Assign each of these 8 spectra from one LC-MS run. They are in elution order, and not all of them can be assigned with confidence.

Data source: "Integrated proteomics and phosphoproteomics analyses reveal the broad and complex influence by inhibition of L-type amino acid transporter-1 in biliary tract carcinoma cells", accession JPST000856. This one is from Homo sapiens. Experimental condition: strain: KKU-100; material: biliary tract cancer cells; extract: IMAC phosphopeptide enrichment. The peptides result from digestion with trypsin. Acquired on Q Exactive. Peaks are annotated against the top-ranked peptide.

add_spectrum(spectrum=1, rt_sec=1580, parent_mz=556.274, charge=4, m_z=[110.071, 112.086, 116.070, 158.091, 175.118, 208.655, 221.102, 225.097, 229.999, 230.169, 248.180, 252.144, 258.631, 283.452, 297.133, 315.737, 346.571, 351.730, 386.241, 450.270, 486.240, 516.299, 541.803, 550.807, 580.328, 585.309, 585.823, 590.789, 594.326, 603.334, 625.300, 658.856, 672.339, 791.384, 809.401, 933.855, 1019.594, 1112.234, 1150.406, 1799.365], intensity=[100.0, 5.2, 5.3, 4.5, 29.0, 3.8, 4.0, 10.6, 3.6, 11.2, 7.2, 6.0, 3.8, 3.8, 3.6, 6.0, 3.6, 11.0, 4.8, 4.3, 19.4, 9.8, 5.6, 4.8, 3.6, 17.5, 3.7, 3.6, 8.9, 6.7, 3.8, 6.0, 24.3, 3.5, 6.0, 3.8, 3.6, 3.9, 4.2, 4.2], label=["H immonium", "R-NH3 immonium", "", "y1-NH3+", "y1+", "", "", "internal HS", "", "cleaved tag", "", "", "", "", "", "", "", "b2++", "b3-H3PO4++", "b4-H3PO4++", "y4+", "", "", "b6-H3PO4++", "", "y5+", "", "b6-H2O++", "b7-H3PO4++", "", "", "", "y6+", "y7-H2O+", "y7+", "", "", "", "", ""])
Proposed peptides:
1. (tmt)-K(tmt)DS(ph)QNSSQHSVSSHR (95%)

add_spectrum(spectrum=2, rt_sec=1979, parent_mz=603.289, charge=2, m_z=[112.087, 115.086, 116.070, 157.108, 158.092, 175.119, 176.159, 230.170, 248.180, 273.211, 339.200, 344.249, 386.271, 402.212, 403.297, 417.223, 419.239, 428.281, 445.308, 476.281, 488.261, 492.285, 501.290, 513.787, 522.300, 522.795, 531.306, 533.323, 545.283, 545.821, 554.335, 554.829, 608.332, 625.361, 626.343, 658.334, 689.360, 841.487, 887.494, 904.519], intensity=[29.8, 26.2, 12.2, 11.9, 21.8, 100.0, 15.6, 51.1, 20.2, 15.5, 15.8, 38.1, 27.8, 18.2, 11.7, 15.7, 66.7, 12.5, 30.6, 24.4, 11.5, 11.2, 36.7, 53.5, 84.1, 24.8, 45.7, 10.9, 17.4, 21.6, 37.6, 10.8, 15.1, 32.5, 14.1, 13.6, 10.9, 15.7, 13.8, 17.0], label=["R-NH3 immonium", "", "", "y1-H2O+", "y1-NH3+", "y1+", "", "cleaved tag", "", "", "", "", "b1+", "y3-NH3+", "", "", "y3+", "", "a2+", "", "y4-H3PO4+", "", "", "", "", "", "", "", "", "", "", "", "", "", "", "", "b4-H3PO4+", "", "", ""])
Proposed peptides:
1. (tmt)-RSM(ox)S(ph)PFR (95%)

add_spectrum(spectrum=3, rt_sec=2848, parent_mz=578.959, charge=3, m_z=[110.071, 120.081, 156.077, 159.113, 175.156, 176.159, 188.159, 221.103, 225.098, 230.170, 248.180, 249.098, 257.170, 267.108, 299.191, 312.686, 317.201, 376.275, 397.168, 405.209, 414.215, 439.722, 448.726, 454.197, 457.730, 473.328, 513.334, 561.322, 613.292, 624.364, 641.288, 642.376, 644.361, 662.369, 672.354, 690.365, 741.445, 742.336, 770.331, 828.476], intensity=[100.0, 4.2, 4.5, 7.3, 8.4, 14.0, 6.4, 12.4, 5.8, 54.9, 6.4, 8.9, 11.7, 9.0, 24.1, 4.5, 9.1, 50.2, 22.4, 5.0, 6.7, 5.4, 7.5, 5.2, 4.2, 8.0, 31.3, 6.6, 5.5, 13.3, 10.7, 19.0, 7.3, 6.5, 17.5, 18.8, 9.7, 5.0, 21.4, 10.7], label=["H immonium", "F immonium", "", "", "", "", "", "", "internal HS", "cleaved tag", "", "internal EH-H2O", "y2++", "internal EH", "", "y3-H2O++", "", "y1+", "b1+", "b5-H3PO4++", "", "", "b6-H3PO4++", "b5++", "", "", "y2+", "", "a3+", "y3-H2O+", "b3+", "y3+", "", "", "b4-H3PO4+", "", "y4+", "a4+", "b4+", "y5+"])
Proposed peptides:
1. (tmt)-S(ph)PFEHSVEHK(tmt) (99%)

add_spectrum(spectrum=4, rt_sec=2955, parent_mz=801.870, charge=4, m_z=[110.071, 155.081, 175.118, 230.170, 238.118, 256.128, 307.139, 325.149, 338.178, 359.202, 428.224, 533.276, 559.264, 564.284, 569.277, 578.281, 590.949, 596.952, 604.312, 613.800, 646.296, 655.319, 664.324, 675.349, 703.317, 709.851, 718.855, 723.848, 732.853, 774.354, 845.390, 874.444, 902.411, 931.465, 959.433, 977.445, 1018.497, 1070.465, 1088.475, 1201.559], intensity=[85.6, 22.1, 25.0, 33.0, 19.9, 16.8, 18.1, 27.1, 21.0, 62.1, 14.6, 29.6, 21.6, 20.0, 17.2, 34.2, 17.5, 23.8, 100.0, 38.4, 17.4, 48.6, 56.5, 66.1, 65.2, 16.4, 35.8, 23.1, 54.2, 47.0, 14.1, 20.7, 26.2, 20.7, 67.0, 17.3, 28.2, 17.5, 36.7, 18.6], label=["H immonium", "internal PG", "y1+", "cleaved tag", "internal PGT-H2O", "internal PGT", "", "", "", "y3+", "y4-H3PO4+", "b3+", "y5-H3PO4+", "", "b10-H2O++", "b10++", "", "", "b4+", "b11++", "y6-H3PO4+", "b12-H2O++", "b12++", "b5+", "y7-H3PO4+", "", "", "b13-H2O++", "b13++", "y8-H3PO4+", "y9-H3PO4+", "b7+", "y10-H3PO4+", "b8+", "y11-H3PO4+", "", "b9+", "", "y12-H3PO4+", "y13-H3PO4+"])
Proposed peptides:
1. (tmt)-ESSAAQAGSHATHPGTSVLEGGAAGSMS(ph)PSR (98%)

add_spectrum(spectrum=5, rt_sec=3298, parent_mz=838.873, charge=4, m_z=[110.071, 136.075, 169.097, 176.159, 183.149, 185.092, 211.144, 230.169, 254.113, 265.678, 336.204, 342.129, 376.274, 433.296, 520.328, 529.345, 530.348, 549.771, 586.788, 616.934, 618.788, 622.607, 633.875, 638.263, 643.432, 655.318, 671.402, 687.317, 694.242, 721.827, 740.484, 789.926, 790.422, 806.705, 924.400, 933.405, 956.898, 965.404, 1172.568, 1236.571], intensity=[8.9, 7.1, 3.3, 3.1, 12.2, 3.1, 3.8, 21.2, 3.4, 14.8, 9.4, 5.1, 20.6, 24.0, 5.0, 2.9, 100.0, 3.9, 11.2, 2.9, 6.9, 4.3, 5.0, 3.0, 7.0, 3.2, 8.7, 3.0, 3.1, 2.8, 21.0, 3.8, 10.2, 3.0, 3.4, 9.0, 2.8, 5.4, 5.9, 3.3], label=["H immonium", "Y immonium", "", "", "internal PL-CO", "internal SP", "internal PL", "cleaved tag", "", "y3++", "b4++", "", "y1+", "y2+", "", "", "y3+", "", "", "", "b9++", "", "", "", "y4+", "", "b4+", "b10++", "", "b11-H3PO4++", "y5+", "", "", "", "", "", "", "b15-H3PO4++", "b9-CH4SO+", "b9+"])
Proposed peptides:
1. (tmt)-GRLDSSEM(ox)DHS(ph)ENEDYTM(ox)SSPLPGK(tmt) (85%)
2. none of these (15%)

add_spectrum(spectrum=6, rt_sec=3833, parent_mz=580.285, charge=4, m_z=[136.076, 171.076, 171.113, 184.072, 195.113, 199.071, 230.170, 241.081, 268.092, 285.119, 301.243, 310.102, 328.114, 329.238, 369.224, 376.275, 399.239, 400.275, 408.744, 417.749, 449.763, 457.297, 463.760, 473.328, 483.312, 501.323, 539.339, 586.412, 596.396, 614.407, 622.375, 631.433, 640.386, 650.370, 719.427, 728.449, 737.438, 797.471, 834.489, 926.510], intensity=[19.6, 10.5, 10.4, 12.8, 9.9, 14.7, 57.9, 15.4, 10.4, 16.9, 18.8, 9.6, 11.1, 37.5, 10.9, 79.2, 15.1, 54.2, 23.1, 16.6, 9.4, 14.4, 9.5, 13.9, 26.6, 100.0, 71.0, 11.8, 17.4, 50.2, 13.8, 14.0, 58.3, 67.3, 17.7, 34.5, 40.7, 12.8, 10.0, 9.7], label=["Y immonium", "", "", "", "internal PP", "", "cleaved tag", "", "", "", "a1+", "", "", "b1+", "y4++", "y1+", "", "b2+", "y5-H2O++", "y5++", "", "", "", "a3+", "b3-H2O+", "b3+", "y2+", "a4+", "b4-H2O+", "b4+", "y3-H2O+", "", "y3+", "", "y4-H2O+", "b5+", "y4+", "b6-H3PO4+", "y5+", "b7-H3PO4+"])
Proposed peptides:
1. (tmt)-VATLNS(ph)EEESDPPTYK(tmt) (98%)

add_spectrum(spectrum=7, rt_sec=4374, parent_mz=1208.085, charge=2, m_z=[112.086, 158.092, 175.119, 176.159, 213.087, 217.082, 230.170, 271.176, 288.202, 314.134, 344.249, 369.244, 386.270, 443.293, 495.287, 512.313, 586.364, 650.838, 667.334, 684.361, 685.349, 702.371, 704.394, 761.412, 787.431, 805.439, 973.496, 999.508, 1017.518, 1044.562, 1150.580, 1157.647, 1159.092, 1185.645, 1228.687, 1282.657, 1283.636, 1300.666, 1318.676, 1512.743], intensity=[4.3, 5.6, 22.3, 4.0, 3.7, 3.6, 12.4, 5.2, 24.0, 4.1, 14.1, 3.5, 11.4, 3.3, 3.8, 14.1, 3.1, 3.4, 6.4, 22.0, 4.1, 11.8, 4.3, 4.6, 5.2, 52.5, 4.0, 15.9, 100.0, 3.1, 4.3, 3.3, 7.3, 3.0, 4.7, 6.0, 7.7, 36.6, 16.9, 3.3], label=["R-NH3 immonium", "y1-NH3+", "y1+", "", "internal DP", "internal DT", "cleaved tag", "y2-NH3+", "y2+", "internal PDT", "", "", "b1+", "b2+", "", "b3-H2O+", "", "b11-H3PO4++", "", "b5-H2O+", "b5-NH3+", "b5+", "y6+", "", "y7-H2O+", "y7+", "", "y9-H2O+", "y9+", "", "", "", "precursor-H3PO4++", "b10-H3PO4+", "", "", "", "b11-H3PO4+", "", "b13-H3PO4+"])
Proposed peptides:
1. (tmt)-RGSGDTS(ph)SLIDPDTSLSELR (30%)
2. (tmt)-RGSGDT(ph)SSLIDPDTSLSELR (30%)
3. (tmt)-RGSGDTSS(ph)LIDPDTSLSELR (25%)
4. none of these (15%)

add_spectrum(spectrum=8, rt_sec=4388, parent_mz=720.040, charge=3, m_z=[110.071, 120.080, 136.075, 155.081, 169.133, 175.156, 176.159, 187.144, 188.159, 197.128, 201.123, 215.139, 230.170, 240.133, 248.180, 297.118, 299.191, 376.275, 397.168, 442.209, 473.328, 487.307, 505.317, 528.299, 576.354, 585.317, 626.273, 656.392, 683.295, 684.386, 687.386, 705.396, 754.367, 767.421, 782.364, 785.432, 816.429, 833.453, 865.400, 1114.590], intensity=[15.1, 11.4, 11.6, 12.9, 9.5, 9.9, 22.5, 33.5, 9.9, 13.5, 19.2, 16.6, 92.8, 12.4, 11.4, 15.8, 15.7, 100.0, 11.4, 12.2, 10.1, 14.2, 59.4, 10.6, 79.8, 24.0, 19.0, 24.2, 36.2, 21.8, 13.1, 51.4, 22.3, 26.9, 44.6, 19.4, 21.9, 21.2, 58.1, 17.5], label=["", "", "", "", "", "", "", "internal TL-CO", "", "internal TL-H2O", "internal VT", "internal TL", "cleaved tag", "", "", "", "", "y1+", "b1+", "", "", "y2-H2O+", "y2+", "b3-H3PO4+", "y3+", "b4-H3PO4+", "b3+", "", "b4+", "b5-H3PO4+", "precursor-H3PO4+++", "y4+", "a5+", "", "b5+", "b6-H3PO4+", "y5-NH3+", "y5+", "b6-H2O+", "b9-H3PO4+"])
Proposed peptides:
1. (tmt)-S(ph)TQGVTLTDLQEAEK(tmt) (95%)